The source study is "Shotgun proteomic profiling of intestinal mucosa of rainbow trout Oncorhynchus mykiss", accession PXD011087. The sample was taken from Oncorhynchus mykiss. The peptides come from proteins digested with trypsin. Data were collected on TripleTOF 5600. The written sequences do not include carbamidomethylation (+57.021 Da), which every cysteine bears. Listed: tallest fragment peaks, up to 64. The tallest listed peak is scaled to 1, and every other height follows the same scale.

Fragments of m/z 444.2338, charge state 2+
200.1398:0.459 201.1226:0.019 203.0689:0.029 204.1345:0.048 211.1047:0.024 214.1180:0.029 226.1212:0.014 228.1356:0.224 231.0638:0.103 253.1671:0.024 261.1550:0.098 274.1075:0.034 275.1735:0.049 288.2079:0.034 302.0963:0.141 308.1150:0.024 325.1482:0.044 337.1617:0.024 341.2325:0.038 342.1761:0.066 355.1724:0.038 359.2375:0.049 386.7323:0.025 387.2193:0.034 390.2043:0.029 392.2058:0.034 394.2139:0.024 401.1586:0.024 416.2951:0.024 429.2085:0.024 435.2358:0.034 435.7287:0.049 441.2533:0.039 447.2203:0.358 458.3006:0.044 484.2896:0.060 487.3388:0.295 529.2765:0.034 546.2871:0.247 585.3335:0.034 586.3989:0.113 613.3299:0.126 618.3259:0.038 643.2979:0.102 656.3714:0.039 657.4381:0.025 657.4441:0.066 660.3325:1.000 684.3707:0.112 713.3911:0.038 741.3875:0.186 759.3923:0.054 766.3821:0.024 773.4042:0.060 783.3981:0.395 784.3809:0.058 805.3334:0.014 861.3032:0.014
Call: NLNVGENK
Certainty: 99%
Modifications: none | Error: +2.5 ppm | Intensity explained: 52% | Bond coverage: 6 of 7
Fragment ions: 261.16 = y2 | 390.20 = y3 | 447.22 = y4 | 546.29 = y5 | 660.33 = y6 | 773.40 = y7 | 228.14 = b2 | 342.18 = b3 | 441.25 = b4 | 429.21 = y4-H2O | 643.30 = y6-NH3 | 211.10 = b2-NH3 | 325.15 = b3-NH3 | 200.14 = a2 | 435.24 = parent-H2O(2+) | 214.12 = NV internal